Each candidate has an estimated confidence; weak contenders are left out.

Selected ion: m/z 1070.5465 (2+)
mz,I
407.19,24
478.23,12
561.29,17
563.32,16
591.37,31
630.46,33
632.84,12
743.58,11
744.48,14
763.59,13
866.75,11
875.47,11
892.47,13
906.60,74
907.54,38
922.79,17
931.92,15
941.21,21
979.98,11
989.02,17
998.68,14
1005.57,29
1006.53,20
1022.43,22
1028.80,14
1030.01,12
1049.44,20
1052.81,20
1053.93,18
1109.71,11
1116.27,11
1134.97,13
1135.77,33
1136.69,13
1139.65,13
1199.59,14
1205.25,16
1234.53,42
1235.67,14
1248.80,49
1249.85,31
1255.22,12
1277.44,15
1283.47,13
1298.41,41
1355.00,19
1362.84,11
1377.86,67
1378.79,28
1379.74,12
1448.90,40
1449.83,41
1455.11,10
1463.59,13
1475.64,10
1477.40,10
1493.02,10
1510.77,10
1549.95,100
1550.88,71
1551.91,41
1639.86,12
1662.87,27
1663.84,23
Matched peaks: 407.19 = b3, 478.23 = b4, 563.32 = a5, 591.37 = b5, 630.46 = y5, 743.58 = y6, 763.59 = b7, 875.47 = b8-17, 892.47 = b8, 906.60 = y7, 907.54 = y7 isotope, 931.92 = y16^2+, 989.02 = y17^2+, 1005.57 = y8, 1135.77 = b10, 1136.69 = b10 isotope, 1234.53 = b11, 1235.67 = b11 isotope, 1248.80 = y10, 1249.85 = y10 isotope, 1377.86 = y11, 1378.79 = y11 isotope, 1448.90 = y12, 1449.83 = y12 isotope, 1510.77 = b13, 1549.95 = y13, 1550.88 = y13 isotope, 1639.86 = b14, 1662.87 = y14, 1663.84 = y14 isotope
Candidates, best first:
- YDQAITAENEVYIEQLLK (prob. 0.99)
PTMs: none
Formula: C96H150N22O33
Precursor error: +2.3 ppm
Explained intensity: 64%
Backbone bonds with an ion: 13 of 17
Order taken from the database: N9-E10, Q15-K18

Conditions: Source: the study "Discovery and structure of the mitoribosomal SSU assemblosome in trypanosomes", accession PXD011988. The sample was obtained from Trypanosoma brucei brucei TREU927. Conditions of this sample: strain: TREU927; material: affinity-purified mitoribosomal small subunit assembly intermediate. The proteins underwent trypsin digestion. Run on LTQ Orbitrap Elite. Fragments were measured at unit resolution, so match them within 0.5 m/z.